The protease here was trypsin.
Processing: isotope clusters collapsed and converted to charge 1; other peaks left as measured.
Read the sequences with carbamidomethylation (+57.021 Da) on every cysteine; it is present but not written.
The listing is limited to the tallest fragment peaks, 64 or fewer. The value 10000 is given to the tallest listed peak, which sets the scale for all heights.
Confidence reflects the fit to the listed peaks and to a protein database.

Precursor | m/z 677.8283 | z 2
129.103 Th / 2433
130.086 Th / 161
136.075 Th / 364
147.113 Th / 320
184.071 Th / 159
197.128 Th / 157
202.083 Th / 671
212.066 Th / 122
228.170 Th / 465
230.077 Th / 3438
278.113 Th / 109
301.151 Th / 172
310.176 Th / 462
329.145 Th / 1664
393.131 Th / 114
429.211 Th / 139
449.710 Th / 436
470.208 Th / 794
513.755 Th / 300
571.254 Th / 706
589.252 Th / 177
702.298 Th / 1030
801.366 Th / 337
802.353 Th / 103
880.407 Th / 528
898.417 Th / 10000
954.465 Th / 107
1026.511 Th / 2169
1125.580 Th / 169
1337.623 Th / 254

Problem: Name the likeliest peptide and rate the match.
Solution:
1. NDVKPVMTCYK: secure, 99%

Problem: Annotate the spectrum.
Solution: 129.10 y(1)-H2O, 130.09 y(1)-NH3, 136.08 imm. Y, 147.11 y(1), 197.13 PV internal, 202.08 a(2), 212.07 b(2)-H2O, 228.17 VK internal, 230.08 b(2), 301.15 a(3), 310.18 y(2), 329.15 b(3), 449.71 y(7)++, 470.21 y(3), 513.76 y(8)++, 571.25 y(4), 702.30 y(5), 801.37 y(6), 880.41 y(7)-H2O, 898.42 y(7), 1026.51 y(8), 1125.58 y(9)

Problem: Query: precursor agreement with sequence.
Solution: The deviation from the calculated m/z of 677.8283 is 0.0 ppm.

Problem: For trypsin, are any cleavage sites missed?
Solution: It has none.

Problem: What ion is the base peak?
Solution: m/z 898.417 = y(7); the last 7 residues (PVMTCYK), charge 1+.